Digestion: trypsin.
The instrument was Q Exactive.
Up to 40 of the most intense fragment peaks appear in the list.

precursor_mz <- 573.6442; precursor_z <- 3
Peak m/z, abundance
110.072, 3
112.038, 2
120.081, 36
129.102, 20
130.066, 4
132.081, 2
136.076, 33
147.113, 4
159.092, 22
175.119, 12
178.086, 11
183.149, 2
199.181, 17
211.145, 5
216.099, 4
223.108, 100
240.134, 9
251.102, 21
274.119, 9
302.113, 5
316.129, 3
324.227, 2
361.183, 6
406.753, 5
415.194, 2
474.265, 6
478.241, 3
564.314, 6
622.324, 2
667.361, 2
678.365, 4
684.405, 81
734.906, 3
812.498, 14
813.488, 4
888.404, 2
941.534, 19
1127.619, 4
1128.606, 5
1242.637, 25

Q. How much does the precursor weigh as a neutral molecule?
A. Computed: 1717.911 Da. Method: (m/z − 1.00728) × 3.

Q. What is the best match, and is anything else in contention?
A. SYIIDWEKPLIGER
Probability correct: 99%

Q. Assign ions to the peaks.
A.
imm Y 136.076
imm W 159.092
y_1 175.119
internal PL-CO 183.149
internal PL 211.145
a_2 223.108
b_2 251.102
internal DW-CO 274.119
internal DW 302.113
internal WE 316.129
internal PLI 324.227
y_3 361.183
y_7^2 406.753
internal IDW 415.194
y_4 474.265
y_9^2 564.314
y_11^2 678.365
y_6 684.405
y_12^2 734.906
y_7 812.498
y_8 941.534
y_9 1127.619
y_10 1242.637

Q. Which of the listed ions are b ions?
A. b2.